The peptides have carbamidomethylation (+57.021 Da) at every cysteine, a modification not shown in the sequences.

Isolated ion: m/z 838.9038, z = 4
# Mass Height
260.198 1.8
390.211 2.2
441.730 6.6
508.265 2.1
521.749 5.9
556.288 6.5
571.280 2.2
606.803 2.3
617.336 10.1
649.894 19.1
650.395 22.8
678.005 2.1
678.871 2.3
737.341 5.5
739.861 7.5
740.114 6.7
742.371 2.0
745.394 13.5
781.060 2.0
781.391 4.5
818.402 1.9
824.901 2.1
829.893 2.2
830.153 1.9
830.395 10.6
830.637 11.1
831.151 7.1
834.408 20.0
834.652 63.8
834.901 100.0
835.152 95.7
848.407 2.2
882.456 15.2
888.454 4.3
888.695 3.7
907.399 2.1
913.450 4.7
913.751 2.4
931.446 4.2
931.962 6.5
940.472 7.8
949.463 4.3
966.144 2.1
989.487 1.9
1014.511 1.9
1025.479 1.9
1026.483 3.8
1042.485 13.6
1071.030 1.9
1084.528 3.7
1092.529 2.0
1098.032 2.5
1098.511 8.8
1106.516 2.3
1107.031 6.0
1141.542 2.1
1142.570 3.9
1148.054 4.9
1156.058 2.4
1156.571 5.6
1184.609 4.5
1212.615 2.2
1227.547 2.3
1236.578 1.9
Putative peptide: QGPDSERGGEAARLNLLDTCAVCHQNIQSR
Estimated probability: 90%
Precursor error: +1.9 ppm
Matched intensity: 66%
Protein: Transcription intermediary factor 1-alpha (TRIM24, O15164)
Position in protein: 37-66
Protein's organism: Homo sapiens
Residues whose order the peaks leave open: Q1-D18, T19-C20, N26-I27, Q28-R30
Ions assigned:
prec-NH3++++ isotope	834.90
prec-NH3++++ 2nd isotope	835.15
prec-NH3++++	834.65
prec-H2O++++	834.41
y7	882.46
y8	1042.49
y6	745.39
y5	617.34
b18++	940.47
y7++	441.73
b18-NH3++	931.96
y8++	521.75
y12++	737.34
b18-H2O++	931.45
b22++	1156.06
b21++	1106.52
b23-NH3++	1227.55
y10++	606.80
y9++	571.28
y3	390.21
y9	1141.54

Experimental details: The sample analysed here came from Homo sapiens. Sample details: strain: U2OS; treatment: hydroxyurea; time: 2 h; extract: His10-SUMO-2 conjugate purification (denaturing). Digest: trypsin. Spectra were acquired by HCD fragmentation.